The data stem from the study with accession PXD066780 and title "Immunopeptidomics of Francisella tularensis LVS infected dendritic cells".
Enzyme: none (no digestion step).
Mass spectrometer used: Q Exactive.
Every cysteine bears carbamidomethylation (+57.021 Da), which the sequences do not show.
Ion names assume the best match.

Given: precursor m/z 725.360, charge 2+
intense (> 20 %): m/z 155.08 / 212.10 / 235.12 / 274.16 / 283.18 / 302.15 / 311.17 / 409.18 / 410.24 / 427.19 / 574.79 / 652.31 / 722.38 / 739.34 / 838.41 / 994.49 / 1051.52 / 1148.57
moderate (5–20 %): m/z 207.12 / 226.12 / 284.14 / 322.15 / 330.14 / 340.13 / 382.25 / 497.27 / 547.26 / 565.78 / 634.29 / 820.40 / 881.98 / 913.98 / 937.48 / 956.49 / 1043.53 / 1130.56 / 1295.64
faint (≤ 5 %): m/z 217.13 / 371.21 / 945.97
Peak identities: 155.08 -> b2, 207.12 -> internal PH-CO, 212.10 -> internal PGG, 226.12 -> internal PQ, 235.12 -> internal PH, 274.16 -> a3, 284.14 -> b3-H2O, 302.15 -> b3, 311.17 -> internal PGGV, 322.15 -> internal PHS, 330.14 -> y3, 409.18 -> y4-H2O, 410.24 -> internal PGGVV, 427.19 -> y4, 497.27 -> internal PGGVVS, 547.26 -> internal PQPHS, 565.78 -> y12-H2O++, 574.79 -> y12++, 634.29 -> y6-H2O, 652.31 -> y6, 739.34 -> y7, 820.40 -> y8-H2O, 838.41 -> y8, 937.48 -> y9, 994.49 -> y10, 1051.52 -> y11, 1130.56 -> y12-H2O, 1148.57 -> y12, 1295.64 -> y13
First choice: GPFPGGVVSPQPHSS (0.99)
PTMs: none | Calculated mass: 1448.7048 Da | Explained intensity: 86% | Backbone bonds with an ion: 10 of 14 | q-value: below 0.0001 | Residues the ladder does not order: G1-P2, P10-Q11, H13-S15